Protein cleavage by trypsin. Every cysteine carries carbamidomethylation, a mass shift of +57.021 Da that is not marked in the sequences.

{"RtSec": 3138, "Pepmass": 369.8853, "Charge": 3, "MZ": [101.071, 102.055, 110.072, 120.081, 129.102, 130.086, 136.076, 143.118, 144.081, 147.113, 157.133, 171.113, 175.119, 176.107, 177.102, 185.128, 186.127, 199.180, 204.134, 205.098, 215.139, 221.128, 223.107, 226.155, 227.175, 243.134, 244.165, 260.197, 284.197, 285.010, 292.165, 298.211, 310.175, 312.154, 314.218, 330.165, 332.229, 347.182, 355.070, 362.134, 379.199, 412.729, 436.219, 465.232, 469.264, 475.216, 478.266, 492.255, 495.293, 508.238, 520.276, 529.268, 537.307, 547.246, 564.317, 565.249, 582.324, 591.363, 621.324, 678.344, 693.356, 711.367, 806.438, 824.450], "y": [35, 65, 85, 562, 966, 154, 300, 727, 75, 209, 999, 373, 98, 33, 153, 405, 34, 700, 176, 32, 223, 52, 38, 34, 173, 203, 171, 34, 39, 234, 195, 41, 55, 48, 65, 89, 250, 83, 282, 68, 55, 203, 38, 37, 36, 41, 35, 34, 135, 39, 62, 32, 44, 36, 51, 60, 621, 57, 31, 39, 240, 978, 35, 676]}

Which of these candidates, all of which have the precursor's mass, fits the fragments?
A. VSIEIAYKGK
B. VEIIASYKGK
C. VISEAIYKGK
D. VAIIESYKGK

Option D: VAIIESYKGK.

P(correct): 99%
Assigned peaks: 147.113 [y1] | 204.134 [y2] | 332.229 [y3] | 495.293 [y4] | 582.324 [y5] | 711.367 [y6] | 824.450 [y7] | 412.729 [y7(2+)] | 171.113 [b2] | 284.197 [b3] | 129.102 [y1-18] | 130.086 [y1-17] | 314.218 [y3-18] | 478.266 [y4-17] | 564.317 [y5-18] | 693.356 [y6-18] | 347.182 [y6-18(2+)] | 806.438 [y7-18] | 143.118 [a2] | 157.133 [int. AI-28] | 185.128 [int. AI] | 199.180 [int. II-28] | 215.139 [int. IE-28] | 227.175 [int. II] | 243.134 [int. IE] | 292.165 [int. YK] | 298.211 [int. AII] | 312.154 [int. IES-18] | 330.165 [int. IES] | 379.199 [int. SYK] | 436.219 [int. SYKG] | 508.238 [int. ESYK] | 102.055 [imm E] | 136.076 [imm Y]